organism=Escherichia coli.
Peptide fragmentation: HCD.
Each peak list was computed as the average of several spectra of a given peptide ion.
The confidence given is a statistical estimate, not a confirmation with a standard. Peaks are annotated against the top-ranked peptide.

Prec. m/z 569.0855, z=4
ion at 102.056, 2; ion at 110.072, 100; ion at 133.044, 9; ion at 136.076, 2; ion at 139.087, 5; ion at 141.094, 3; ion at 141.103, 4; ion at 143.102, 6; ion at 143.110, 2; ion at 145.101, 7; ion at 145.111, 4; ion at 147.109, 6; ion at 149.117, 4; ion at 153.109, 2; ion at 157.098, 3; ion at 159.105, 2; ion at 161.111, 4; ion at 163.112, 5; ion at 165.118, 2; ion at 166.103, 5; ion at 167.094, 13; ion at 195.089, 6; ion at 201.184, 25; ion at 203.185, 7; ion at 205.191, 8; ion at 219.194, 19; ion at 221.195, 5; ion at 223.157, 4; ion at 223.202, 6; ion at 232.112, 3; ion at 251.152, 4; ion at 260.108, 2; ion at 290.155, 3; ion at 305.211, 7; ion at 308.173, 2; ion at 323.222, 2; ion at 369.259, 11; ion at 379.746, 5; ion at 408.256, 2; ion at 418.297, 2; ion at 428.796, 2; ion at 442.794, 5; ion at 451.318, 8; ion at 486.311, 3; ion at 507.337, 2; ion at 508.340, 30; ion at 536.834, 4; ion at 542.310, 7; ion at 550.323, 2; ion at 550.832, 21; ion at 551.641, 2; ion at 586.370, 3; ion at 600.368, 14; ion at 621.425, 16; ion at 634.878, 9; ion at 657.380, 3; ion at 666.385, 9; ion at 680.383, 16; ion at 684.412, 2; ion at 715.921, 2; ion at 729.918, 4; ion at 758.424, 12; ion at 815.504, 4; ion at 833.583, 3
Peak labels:
* 451.318 = y1 +K[iTRAQ8plex]
* 508.340 = y2 +G
* 621.425 = y3 +L
* 379.746 = y4^2+ +H
* 815.504 = y5 +G
* 408.256 = y5^2+
* 369.259 = b1^2+ +[iTRAQ8plex]-K[iTRAQ8plex]
* 442.794 = b2^2+ +F
* 486.311 = b3^2+ +S
* 550.832 = b4^2+ +E
* 600.368 = b5^2+ +V
* 680.383 = b6^2+ +C[Carbamidomethyl]
* 729.918 = b7^2+ +V
* 758.424 = b8^2+ +G
* 551.641 = b9^3+ +H
* 157.098 = int(VG)
* 167.094 = int(GH-CO)
* 195.089 = int(GH)
* 223.157 = int(HL-CO)
* 232.112 = int(VC[Carbamidomethyl]-CO)
* 251.152 = int(HL)
* 260.108 = int(VC[Carbamidomethyl])
* 308.173 = int(GHL)
* 102.056 = E immonium
* 110.072 = H immonium
* 133.044 = C(cam) immonium
* 305.211 = tag ion
Hits: {"[iTRAQ8plex]-K[iTRAQ8plex]FSEVC[Carbamidomethyl]VGHLGK[iTRAQ8plex]": "99%"}
PTMs: an iTRAQ 8-plex tag on the N-terminus, an iTRAQ 8-plex tag on K1, carbamidomethylation on C6 and an iTRAQ 8-plex tag on K12 | Chemical formula: C81[13C]21H169N26[15N]3O26S | Intensity explained: 62% | Bonds covered: 11 of 11